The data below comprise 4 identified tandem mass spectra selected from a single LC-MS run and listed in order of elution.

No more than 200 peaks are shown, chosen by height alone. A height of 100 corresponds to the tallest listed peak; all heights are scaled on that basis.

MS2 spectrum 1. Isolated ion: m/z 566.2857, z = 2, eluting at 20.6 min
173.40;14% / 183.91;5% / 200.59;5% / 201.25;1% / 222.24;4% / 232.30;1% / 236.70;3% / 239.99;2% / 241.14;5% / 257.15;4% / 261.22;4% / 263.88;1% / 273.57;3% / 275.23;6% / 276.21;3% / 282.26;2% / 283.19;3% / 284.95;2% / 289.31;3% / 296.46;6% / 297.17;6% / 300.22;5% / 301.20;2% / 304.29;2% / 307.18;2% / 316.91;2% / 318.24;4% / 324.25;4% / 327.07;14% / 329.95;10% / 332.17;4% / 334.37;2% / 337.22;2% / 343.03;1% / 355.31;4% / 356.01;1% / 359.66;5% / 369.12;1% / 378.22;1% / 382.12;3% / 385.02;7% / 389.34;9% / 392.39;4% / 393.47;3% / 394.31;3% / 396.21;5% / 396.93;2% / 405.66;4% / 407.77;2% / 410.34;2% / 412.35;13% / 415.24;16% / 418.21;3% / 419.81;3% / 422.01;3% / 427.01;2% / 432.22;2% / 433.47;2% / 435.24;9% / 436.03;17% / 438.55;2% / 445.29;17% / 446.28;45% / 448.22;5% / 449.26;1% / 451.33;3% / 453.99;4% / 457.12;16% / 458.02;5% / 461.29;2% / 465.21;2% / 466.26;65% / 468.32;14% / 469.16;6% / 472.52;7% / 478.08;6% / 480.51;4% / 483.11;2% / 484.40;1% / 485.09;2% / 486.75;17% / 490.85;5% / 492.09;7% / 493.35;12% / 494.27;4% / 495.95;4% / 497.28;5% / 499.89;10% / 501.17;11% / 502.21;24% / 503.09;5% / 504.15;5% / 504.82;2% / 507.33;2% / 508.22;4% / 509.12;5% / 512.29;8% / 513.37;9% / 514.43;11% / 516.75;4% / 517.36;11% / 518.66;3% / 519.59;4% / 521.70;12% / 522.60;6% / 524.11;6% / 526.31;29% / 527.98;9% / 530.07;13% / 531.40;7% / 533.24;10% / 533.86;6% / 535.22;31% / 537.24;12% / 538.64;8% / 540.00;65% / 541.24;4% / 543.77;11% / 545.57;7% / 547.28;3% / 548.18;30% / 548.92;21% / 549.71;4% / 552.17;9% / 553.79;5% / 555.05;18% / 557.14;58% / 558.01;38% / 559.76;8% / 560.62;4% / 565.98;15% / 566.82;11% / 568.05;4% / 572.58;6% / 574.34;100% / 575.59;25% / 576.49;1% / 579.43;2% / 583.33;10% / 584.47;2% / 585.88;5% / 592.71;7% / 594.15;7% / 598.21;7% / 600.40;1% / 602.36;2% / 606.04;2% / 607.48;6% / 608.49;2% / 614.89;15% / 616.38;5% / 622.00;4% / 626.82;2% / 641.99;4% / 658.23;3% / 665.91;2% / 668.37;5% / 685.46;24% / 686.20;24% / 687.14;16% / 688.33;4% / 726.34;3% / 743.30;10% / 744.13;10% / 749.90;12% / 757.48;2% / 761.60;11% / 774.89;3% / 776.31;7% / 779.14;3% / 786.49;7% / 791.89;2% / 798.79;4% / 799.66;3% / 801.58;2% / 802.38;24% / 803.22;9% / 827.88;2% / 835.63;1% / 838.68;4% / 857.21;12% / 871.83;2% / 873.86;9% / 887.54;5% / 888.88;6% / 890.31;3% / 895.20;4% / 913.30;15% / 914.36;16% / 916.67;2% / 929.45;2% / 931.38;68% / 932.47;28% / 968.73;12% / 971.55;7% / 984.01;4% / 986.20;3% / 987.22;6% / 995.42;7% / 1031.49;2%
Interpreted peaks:
y2	275.23
b3	329.95
y3	389.34
b4	445.29
y4	446.28
y9^2+	466.26
y5	517.36
prec-H2O^2+	557.14
y6	574.34
b7	686.20
b8	743.30
y8	802.38
y8 iso1	803.22
b9	857.21
y9-NH3	914.36
y9	931.38
y9 iso1	932.47
Potential peptides:
1. SIEDIGAGNQK, confident
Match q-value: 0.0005; Protein: Aspartyl/glutamyl-tRNA(Asn/Gln) amidotransferase subunit B (gatB, A0A4P9CBZ1); Residues: 433-443

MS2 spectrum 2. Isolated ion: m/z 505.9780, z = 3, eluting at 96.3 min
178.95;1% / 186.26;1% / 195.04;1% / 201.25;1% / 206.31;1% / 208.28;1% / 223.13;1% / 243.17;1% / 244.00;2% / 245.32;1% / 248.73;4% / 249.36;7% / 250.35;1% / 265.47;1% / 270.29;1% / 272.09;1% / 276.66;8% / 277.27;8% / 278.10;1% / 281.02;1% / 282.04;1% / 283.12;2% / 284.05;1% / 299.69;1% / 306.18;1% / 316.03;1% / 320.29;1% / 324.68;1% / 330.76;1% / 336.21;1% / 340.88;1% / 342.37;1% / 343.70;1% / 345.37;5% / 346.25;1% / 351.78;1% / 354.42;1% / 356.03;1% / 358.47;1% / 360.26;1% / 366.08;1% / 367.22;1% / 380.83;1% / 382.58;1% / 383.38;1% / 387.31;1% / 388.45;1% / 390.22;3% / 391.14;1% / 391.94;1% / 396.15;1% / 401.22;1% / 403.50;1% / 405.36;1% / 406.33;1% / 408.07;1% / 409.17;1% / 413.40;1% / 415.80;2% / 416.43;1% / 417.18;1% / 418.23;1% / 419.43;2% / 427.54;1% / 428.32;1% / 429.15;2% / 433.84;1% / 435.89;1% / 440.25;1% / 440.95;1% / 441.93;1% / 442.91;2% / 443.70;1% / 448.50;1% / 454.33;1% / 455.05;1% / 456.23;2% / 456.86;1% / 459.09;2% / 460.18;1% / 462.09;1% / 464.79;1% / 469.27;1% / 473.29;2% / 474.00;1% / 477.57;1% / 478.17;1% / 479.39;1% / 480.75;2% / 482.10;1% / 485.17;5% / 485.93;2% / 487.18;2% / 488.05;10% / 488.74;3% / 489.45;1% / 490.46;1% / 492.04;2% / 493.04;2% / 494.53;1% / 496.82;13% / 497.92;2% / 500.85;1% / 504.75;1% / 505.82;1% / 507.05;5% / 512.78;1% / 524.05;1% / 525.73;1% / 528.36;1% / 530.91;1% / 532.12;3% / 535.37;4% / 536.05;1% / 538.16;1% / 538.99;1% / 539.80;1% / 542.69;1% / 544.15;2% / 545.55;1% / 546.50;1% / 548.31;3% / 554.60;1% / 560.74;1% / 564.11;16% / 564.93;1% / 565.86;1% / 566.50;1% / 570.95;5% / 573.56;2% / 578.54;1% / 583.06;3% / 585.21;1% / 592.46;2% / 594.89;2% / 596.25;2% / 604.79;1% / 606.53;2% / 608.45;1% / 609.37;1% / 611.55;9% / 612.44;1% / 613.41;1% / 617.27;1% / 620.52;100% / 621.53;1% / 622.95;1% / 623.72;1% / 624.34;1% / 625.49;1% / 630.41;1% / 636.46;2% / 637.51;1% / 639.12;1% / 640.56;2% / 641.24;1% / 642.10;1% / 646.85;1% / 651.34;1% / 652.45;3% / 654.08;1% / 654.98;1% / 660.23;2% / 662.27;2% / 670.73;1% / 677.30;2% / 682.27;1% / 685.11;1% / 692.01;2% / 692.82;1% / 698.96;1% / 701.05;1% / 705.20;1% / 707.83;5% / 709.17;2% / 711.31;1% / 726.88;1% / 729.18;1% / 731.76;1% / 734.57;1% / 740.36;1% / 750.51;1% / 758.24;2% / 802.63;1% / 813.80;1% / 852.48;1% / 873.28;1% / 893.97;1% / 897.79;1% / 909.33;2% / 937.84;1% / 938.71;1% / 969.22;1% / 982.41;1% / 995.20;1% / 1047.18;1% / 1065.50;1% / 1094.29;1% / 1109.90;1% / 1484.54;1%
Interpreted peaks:
b2	277.27
b3	390.22
y9^2+	485.17
b9^2+	488.05
y10^2+	535.37
b5	548.31
y11^2+	564.11
y12-H2O^2+	611.55
y12^2+	620.52
Potential peptides:
1. YLLGTSLARPLIAK, confident
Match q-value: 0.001; Protein: Argininosuccinate synthase (argG, A0A4P9C4Q6); Residues: 87-100

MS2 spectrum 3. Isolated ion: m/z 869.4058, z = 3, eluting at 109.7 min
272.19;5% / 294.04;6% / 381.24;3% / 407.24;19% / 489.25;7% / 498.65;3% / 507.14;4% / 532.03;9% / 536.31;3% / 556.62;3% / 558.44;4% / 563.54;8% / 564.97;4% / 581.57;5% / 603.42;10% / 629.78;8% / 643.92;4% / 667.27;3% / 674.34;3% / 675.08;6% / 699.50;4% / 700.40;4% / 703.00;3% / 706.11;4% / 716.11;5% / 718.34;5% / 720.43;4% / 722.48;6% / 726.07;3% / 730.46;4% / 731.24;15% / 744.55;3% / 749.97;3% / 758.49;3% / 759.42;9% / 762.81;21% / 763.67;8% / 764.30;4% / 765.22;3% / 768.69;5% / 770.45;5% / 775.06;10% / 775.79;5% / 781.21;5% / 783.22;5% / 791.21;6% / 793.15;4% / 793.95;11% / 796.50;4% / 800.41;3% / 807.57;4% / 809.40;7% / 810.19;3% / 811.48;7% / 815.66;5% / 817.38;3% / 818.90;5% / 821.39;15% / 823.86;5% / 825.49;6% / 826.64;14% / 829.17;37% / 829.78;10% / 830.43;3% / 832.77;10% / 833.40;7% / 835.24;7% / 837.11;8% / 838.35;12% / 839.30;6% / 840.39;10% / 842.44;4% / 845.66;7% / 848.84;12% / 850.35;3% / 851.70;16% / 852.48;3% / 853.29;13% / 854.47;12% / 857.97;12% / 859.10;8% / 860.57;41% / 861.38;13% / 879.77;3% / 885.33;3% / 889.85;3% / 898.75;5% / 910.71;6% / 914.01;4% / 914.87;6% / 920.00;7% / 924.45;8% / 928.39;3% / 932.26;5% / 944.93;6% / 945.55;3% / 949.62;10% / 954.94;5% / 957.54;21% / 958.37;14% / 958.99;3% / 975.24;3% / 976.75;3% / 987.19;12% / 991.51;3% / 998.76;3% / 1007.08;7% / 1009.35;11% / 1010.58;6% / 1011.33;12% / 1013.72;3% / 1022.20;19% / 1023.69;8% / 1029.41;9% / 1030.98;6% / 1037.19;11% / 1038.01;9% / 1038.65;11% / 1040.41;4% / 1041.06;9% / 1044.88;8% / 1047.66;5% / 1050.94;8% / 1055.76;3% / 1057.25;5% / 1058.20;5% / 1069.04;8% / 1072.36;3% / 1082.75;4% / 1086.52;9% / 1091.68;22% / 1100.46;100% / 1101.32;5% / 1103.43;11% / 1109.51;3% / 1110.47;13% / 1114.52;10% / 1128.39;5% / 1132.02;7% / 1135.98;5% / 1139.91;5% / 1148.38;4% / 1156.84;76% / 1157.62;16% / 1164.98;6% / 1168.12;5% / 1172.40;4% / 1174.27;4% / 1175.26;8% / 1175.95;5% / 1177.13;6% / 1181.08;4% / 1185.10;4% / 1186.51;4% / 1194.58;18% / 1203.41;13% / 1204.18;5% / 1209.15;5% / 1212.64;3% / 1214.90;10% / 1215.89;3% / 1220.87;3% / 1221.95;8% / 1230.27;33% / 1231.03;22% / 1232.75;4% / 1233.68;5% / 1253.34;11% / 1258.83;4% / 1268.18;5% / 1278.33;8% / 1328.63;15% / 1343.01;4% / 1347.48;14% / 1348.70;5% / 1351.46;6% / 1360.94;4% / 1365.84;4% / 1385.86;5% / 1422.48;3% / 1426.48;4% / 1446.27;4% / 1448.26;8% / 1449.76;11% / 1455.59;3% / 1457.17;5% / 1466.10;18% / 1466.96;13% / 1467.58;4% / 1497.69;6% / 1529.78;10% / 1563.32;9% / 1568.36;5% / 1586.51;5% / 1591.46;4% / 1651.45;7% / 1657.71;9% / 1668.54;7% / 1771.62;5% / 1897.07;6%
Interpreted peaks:
b3	272.19
y3	407.24
y6-H2O	674.34
b14^2+	793.95
y7	821.39
b15^2+ or b8	829.17
b9	957.54
b9 iso1	958.37
b19^2+	1050.94
b10	1086.52
b20-H2O^2+	1091.68
b20^2+	1100.46
y19^2+	1103.43
b21^2+	1156.84
y21-H2O^2+	1194.58
y21^2+	1203.41
b22^2+	1230.27
y22^2+	1253.34
b12	1328.63
b15	1657.71
Potential peptides:
1. TVAEMPAEQEEIEEAQEEGVIFK, confident
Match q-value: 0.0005; Protein: 4Fe-4S dicluster domain-containing protein (CPZ25_006590, A0A4P9C6H4); Residues: 356-378

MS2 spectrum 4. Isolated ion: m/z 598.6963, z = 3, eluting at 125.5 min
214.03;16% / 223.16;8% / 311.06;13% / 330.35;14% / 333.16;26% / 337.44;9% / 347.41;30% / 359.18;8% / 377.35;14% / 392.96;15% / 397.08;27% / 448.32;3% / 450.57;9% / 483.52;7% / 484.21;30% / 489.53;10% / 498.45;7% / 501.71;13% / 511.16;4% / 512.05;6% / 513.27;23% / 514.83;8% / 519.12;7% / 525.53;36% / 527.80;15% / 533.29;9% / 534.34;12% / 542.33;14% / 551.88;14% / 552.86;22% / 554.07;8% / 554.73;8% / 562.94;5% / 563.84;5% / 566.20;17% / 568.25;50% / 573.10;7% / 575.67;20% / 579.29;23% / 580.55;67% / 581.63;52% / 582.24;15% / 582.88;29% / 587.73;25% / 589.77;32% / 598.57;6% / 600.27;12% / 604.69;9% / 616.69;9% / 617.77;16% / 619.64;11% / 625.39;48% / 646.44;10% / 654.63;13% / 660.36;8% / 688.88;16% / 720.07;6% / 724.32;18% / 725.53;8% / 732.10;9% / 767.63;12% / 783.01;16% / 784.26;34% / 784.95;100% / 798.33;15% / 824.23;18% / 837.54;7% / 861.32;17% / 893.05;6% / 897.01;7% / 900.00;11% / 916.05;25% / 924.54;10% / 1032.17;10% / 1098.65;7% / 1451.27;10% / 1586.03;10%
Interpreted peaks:
y3	347.41
y5	489.53
y11^2+	514.83
b10^2+	533.29
b11^2+	568.25
a6	625.39
b14^2+	688.88
b15^2+	724.32
y16^2+	784.95
Potential peptides:
1. IIIPSEIQGLAGLAASLK, fairly confident
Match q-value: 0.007; Protein: SPFH/Band 7/PHB domain protein (CPZ25_005320, A0A4P9C5X0); Residues: 284-301

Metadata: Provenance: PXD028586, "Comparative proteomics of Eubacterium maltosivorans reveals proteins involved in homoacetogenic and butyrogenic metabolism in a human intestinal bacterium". Biological source: Eubacterium maltosivorans. Experimental condition: material: cells; time: late exponential phase. Digestion of the proteins employed trypsin. These are CID spectra acquired on LTQ Orbitrap. The fragment scans are low resolution (about ±0.5 m/z).